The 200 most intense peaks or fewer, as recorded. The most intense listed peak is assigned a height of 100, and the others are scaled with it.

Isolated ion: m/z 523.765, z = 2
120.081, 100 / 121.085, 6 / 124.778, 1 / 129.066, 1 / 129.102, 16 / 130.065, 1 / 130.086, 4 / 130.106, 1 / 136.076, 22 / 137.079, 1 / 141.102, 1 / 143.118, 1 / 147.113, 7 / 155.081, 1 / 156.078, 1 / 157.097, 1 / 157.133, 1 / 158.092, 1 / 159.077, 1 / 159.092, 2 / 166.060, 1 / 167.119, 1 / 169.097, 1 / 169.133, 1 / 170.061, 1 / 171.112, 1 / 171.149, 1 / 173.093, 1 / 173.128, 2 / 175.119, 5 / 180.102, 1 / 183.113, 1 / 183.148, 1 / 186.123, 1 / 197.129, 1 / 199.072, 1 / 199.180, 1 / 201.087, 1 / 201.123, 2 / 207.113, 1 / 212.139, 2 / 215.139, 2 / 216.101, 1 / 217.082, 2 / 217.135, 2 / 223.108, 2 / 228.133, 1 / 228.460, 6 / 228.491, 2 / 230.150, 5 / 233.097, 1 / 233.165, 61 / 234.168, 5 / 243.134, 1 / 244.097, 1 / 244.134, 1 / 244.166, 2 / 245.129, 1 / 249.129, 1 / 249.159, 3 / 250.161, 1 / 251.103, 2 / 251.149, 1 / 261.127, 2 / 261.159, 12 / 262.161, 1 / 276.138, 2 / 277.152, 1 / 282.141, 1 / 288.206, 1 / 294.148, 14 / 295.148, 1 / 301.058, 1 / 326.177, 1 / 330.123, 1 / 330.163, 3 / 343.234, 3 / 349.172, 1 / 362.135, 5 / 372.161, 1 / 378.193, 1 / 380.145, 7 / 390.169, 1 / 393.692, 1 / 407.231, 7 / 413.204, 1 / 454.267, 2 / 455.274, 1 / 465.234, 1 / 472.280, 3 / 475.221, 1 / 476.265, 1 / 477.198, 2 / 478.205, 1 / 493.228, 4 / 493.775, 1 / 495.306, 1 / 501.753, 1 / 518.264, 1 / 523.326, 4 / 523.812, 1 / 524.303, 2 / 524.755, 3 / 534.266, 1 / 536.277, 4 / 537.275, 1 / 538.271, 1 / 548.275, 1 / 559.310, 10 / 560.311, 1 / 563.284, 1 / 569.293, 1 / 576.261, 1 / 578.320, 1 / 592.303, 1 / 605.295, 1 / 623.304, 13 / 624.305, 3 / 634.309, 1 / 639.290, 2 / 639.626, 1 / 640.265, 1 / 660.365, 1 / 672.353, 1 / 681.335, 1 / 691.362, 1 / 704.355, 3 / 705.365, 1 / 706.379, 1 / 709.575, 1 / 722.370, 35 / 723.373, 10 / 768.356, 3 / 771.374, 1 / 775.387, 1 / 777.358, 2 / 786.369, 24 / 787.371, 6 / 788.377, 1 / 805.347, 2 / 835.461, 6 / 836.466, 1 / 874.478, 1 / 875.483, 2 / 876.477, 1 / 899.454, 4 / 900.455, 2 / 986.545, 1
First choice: FLYSELM[+15.9949]K, probability 99%
Monoisotopic mass: 1045.5154 Da
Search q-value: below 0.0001
Protein: Double-stranded RNA-specific adenosine deaminase (ADAR, P55265)
Species: Homo sapiens
Neutral mass: 1045.515 Da
Fragment matches:
147.113 → y(1)+
294.148 → y(2)+
407.231 → y(3)+
536.277 → y(4)+
623.304 → y(5)+
786.369 → y(6)+
393.692 → y(6)++
899.454 → y(7)+
261.159 → b(2)+
129.102 → y(1)-H2O+
130.086 → y(1)-NH3+
230.150 → y(2)-CH4SO+
276.138 → y(2)-H2O+
343.234 → y(3)-CH4SO+
472.280 → y(4)-CH4SO+
518.264 → y(4)-H2O+
559.310 → y(5)-CH4SO+
605.295 → y(5)-H2O+
722.370 → y(6)-CH4SO+
768.356 → y(6)-H2O+
835.461 → y(7)-CH4SO+
233.165 → a(2)+
199.072 → int(SE-H2O)
215.139 → int(EL-CO)
217.082 → int(SE)
223.108 → int(YS-CO)
243.134 → int(EL)
249.159 → int(LY-CO)
251.103 → int(YS)
261.127 → int(LM[+15.9949])
277.152 → int(LY)
330.163 → int(SEL)
362.135 → int(YSE-H2O)
372.161 → int(ELM[+15.9949]-H2O)
380.145 → int(YSE)
390.169 → int(ELM[+15.9949])
477.198 → int(SELM[+15.9949])
493.228 → int(LYSE)
120.081 → imm. F
136.076 → imm. Y
121.085 → imm. F iso1
130.106 → y(1)-H2O+ iso1
137.079 → imm. Y iso1
234.168 → a(2)+ iso1
250.161 → int(LY-CO) iso1
262.161 → b(2)+ iso1
478.205 → int(SELM[+15.9949]) iso1
537.275 → y(4)+ iso1
560.311 → y(5)-CH4SO+ iso1
624.305 → y(5)+ iso1
723.373 → y(6)-CH4SO+ iso1
787.371 → y(6)+ iso1
788.377 → y(6)+ iso2
836.466 → y(7)-CH4SO+ iso1
900.455 → y(7)+ iso1

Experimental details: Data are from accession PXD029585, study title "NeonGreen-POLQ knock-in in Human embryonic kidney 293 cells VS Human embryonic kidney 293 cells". Source species: Homo sapiens. Recorded for this sample: strain: HEK-293T; material: nuclear extract; extract: mNeonGreen-Trap immunoprecipitation. The sample was digested using trypsin. Run on Orbitrap Exploris 480, fragmented with HCD.